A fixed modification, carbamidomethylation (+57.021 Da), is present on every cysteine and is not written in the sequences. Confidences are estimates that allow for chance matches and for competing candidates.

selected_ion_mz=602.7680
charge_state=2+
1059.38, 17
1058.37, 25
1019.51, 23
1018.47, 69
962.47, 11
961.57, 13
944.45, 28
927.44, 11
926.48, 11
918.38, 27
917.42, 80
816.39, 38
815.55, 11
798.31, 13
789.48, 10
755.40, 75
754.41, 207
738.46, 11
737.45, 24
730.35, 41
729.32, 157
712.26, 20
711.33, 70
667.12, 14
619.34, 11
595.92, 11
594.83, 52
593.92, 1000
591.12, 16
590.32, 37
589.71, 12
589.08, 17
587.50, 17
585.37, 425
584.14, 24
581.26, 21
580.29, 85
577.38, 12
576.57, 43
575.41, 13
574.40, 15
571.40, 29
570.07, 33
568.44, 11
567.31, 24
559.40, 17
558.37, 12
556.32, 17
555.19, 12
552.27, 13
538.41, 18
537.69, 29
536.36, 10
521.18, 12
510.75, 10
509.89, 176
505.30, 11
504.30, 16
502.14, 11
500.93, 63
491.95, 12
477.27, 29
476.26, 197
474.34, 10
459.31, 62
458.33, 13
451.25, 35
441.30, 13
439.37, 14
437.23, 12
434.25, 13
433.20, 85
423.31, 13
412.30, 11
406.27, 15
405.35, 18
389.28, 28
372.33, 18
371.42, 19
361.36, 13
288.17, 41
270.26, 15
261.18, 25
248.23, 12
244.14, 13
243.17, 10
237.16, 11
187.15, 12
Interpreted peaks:
| m/z | ion |
|---|---|
| 261.18 | y2 |
| 389.28 | y3 |
| 476.26 | y4 |
| 754.41 | y6 |
| 917.42 | y7 |
| 1018.47 | y8 |
| 509.89 | y8 2+ |
| 288.17 | b3 |
| 451.25 | b4 |
| 729.32 | b6 |
| 816.39 | b7 |
| 944.45 | b8 |
| 1058.37 | b9 |
| 590.32 | y5-NH3 |
| 737.45 | y6-NH3 |
| 433.20 | b4-H2O |
| 580.29 | b5-H2O |
| 711.33 | b6-H2O |
| 593.92 | precursor-H2O 2+ |
| 434.25 | b4-H2O M+1 |
| 477.27 | y4 M+1 |
| 581.26 | b5-H2O M+1 |
| 712.26 | b6-H2O M+1 |
| 730.35 | b6 M+1 |
| 738.46 | y6-NH3 M+1 |
| 755.40 | y6 M+1 |
| 918.38 | y7 M+1 |
| 1019.51 | y8 M+1 |
| 1059.38 | b9 M+1 |
Sequence: GETYFMSQNK (99%)
Modified residues: none | Chemical formula: C52H77N13O18S | Intensity explained: 65% | Backbone bonds with an ion: 7 of 9 | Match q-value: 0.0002

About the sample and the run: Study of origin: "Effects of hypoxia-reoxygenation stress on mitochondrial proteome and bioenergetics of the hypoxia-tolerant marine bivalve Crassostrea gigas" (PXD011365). The sample under study is from Magallana gigas. Conditions of this sample: material: gill mitochondria; extract: phosphoprotein-enriched mitochondrial proteins. Protein digestion was performed with trypsin. Fragments were measured at unit resolution, so match them within 0.5 m/z.